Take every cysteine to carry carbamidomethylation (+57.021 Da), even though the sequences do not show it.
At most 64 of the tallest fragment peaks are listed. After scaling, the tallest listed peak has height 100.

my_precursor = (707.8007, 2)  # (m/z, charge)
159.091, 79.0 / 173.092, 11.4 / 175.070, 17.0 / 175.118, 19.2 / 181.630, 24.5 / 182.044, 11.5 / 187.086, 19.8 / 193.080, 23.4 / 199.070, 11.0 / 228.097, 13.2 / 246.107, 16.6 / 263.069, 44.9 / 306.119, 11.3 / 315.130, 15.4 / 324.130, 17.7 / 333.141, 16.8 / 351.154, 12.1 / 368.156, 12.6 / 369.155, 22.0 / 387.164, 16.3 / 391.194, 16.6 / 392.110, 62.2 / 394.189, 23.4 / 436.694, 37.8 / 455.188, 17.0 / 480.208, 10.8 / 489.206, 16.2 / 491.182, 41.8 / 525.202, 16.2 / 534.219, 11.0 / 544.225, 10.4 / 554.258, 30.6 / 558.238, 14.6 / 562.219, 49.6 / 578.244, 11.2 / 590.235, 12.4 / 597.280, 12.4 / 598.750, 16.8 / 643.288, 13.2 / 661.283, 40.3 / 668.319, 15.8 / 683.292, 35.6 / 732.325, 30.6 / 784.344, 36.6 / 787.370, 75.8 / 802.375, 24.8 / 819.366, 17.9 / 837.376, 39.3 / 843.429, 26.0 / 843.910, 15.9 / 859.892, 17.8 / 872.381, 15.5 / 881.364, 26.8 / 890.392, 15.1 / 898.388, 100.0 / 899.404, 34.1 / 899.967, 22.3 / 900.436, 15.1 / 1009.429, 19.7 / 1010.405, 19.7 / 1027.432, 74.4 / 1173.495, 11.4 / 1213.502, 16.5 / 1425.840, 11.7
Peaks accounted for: 193.08 [y2], 351.15 [y4], 683.29 [y8], 263.07 [b2], 392.11 [b3], 491.18 [b4], 562.22 [b5], 661.28 [b6], 732.33 [b7], 819.37 [b8], 890.39 [b9], 175.07 [y2-H2O], 246.11 [y3-H2O], 333.14 [y4-H2O], 578.24 [y7-H2O], 199.07 [b2-CH4SO], 643.29 [b6-H2O], 872.38 [b9-H2O]
Proposed peptide: DM[+15.9949]EVAVASASSSASS [confident]
Mods: oxidation on M2
Formula: C54H91N15O27S
Calculated mass: 1413.5930 Da
Precursor mass error: -4.3 ppm
Backbone bonds with an ion: 10 of 14
Neutral mass: 1413.587 Da

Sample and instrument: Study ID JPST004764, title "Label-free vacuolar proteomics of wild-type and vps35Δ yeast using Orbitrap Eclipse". The sample is from Saccharomyces cerevisiae. The sample: strain: BY4741; material: isolated vacuoles; genotype: vps35 deletion; time: stationary phase. Protease used: trypsin. Recorded with HCD fragmentation (instrument: Orbitrap Eclipse).